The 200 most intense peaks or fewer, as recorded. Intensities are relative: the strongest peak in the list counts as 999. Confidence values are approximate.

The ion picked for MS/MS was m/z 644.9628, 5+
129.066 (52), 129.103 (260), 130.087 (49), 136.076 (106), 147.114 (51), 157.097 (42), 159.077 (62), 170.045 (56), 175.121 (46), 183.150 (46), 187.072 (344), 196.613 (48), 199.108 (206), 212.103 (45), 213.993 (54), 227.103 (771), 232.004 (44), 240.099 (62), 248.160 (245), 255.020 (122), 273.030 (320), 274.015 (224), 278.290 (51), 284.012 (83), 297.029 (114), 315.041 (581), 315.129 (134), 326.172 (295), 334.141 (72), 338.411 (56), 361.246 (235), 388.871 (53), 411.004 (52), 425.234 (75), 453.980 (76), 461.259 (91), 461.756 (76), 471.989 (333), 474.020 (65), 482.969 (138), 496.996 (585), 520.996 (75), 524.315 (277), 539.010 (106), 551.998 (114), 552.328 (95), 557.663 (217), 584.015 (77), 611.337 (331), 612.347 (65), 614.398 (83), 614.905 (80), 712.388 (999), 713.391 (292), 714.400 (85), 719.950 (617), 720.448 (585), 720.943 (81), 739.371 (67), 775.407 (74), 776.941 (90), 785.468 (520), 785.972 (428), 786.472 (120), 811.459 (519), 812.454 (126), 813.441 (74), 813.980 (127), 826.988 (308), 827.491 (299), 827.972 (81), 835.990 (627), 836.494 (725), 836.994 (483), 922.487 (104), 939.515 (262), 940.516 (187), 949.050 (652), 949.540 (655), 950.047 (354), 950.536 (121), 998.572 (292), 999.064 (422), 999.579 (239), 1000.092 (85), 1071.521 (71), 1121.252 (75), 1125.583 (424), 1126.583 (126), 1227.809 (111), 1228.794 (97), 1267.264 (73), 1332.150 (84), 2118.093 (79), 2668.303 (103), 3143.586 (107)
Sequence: KVVGKFSIRLVPNMTPEVVGEQVTSYLTK selected as M+1
Chance of being right: 90%
PTMs: none
Formula: C146H243N37O42S
Calculated monoisotopic mass: 3218.7737 Da
Intensity explained: 65%
From protein: Cytosolic non-specific dipeptidase (CNDP2, Q96KP4)
Protein's organism: Homo sapiens
Observed mass: 3219.778 Da (M+1 peak)
Assigned peaks: 129.103 = y1-H2O; 130.087 = y1-NH3; 136.076 = Imm-Y; 147.114 = y1; 157.097 = VG internal; 159.077 = GE-CO internal; 187.072 = GE internal; 199.108 = TP internal; 212.103 = PN internal; 227.103 = PE internal; 248.160 = y2; 315.129 = GEQ internal; 326.172 = PEV internal; 361.246 = y3; 461.259 = y8-H2O²⁺; 461.756 = y8-H2O²⁺ M+1; 524.315 = y4; 557.663 = b15³⁺; 611.337 = y5; 614.398 = b11²⁺; 614.905 = b11²⁺ M+1; 712.388 = y6; 713.391 = y6 M+1; 714.400 = y6 M+2; 719.950 = b13²⁺; 720.448 = b13²⁺ M+1; 720.943 = b13²⁺ M+2; 775.407 = y14²⁺; 776.941 = b14-NH3²⁺; 785.468 = b14²⁺; 785.972 = b14²⁺ M+1; 786.472 = b14²⁺ M+2; 811.459 = y7; 826.988 = b15-H2O²⁺; 827.491 = b15-H2O²⁺ M+1; 835.990 = b15²⁺; 836.494 = b15²⁺ M+1; 836.994 = b15²⁺ M+2; 922.487 = y8-NH3; 939.515 = y8; 940.516 = y8 M+1; 949.050 = b17²⁺; 998.572 = b18²⁺; 1125.583 = y10; 1126.583 = y10 M+1; 1227.809 = b11

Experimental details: The biological source of the sample is Homo sapiens. The digest was prepared with trypsin. Fragmentation: HCD.